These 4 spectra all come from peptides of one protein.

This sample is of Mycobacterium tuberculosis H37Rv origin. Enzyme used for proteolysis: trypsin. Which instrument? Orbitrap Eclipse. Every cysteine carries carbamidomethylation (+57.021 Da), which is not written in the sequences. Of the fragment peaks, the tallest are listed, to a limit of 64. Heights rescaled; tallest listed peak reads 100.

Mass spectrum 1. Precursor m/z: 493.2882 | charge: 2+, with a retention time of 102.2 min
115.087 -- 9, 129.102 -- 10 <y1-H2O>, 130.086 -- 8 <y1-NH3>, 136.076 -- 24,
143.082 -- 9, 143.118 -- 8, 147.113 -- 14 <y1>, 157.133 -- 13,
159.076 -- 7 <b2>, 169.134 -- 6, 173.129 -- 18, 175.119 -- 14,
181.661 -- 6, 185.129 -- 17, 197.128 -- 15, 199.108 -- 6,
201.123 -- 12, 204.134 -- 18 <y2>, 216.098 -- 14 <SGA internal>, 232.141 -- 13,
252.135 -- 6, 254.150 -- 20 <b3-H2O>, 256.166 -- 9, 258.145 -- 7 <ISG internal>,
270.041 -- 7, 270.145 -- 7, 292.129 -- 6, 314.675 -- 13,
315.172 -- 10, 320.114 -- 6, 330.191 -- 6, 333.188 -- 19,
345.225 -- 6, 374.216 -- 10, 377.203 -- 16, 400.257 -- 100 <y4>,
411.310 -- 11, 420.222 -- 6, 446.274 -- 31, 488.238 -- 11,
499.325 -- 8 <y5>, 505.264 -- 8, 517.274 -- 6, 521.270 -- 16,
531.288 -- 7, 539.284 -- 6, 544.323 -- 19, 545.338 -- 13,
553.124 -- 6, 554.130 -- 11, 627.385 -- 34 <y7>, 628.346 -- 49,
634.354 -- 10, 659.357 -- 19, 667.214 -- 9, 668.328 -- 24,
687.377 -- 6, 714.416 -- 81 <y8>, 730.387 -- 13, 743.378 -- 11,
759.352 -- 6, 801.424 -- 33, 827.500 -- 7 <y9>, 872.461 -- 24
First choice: ASISGAVPVGK (99%)

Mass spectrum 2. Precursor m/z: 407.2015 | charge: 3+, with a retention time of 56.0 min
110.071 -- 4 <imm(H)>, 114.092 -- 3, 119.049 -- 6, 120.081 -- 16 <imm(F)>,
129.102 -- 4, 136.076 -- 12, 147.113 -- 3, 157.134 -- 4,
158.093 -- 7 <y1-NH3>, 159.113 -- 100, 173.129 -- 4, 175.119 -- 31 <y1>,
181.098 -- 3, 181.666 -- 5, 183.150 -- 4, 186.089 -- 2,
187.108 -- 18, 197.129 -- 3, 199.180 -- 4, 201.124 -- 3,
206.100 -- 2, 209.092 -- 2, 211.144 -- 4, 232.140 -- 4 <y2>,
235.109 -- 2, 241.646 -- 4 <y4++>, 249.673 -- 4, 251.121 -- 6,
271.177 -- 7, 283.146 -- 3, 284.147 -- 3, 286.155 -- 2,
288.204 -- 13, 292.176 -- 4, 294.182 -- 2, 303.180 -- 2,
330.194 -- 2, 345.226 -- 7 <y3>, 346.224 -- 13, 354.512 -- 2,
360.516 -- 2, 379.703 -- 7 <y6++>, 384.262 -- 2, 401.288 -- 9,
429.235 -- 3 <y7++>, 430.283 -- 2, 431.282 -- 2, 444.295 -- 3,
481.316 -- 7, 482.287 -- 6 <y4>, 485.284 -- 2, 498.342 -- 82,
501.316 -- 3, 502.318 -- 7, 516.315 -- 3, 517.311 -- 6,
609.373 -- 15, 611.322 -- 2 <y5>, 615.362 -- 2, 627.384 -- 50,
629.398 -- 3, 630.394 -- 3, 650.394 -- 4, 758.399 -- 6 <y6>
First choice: NM[+15.9949]TVFEHLGR (99%)

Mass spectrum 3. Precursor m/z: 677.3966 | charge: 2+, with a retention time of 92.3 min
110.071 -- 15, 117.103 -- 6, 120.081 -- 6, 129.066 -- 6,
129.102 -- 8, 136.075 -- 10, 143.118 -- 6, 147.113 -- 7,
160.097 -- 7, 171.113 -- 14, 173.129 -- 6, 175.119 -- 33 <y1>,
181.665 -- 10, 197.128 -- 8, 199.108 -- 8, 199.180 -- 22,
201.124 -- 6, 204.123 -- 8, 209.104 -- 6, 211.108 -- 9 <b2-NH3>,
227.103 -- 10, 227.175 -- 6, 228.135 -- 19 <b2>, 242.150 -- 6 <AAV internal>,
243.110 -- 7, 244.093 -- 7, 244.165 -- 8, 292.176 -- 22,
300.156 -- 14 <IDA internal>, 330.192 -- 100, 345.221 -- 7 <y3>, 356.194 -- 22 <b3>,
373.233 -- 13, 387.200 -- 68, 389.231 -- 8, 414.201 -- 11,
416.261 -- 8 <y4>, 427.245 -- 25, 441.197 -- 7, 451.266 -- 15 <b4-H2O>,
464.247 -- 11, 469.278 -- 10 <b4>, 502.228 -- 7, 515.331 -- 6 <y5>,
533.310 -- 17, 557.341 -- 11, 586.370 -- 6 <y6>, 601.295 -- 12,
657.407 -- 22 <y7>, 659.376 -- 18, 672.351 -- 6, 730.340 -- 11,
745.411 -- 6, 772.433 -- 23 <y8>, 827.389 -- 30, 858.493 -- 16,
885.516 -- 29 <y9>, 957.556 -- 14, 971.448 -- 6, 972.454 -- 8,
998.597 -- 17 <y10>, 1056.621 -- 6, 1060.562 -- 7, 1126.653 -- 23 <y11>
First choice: VQQIIDAAVALGR (99%)

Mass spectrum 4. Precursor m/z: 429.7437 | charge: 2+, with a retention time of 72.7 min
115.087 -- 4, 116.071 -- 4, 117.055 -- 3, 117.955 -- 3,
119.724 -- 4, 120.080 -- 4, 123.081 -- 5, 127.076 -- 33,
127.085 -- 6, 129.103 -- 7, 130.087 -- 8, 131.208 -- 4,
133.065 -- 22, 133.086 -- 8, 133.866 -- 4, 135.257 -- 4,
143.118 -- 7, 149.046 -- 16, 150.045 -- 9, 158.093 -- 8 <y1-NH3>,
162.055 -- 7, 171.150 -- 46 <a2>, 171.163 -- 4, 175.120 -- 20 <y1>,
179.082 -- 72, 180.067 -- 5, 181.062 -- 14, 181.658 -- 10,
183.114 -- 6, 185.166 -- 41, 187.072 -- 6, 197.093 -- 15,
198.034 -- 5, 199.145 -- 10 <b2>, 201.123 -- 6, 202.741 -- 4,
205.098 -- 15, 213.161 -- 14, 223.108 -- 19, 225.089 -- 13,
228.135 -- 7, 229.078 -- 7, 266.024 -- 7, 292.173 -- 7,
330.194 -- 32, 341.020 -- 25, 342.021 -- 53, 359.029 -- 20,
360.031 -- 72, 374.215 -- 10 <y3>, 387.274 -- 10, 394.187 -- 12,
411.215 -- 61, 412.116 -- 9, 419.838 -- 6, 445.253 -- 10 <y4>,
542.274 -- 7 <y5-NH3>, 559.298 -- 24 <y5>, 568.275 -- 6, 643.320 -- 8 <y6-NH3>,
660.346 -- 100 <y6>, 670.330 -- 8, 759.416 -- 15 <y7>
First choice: VVTNAQAR (99%)

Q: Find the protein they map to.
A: Ribonuclease J (rnj, P9WGZ9).

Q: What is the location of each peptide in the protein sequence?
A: NMTVFEHLGR (30-39), VQQIIDAAVALGR (245-257), VVTNAQAR (362-369), ASISGAVPVGK (436-446).

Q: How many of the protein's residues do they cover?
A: Together they cover 42 out of 558 residues (8%).